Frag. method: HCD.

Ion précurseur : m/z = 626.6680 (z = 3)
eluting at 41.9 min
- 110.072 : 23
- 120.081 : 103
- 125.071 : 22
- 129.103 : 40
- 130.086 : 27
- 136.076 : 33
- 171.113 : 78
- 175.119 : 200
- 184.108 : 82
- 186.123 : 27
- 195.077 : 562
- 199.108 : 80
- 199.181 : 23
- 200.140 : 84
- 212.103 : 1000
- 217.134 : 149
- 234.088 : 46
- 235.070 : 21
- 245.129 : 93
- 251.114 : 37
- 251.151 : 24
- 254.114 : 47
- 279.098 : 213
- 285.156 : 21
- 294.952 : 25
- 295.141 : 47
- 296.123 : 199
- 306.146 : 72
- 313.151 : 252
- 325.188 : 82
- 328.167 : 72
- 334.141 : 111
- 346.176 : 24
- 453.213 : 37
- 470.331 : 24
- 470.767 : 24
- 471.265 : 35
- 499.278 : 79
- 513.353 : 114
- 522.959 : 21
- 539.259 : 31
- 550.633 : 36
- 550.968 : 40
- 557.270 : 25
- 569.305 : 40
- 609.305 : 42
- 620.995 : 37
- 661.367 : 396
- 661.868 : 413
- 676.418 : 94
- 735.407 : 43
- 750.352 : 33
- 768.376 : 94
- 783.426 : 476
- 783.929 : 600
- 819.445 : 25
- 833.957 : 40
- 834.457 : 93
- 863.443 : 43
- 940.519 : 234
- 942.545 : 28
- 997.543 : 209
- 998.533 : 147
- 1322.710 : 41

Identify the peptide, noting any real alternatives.
  NPTPFPNLGPSENPLKR: almost certain

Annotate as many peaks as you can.
y1: 175.12
y4: 513.35
y8: 940.52
y8++: 470.77
y9: 997.54
y9++: 499.28
y12++: 661.37
y14++: 783.43
y15++: 833.96
b2: 212.10
b3: 313.15
b5: 557.27
b7: 768.38
y3-NH3++: 200.14
b2-NH3: 195.08
b3-H2O: 295.14
b3-NH3: 296.12
b5-H2O: 539.26
b7-H2O: 750.35
b8-H2O: 863.44
a2: 184.11
a3: 285.16
prec-NH3+++: 621.00
internal LG: 171.11
internal PT: 199.11
internal PF-CO: 217.13
internal PF: 245.13
internal PNL: 325.19
internal TPF-H2O: 328.17
internal TPF: 346.18
internal PFPNL: 569.31
imm. F: 120.08
y12++ 13C: 661.87
y14++ 13C: 783.93

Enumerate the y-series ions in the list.
y1, y4, y8, y9, y12, y14 and y15.

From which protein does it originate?
Interferon regulatory factor 3 (IRF3, Q14653), residues 178 to 194.

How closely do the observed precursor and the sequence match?
That is an error of +1.4 ppm, since the calculated m/z is 626.6671.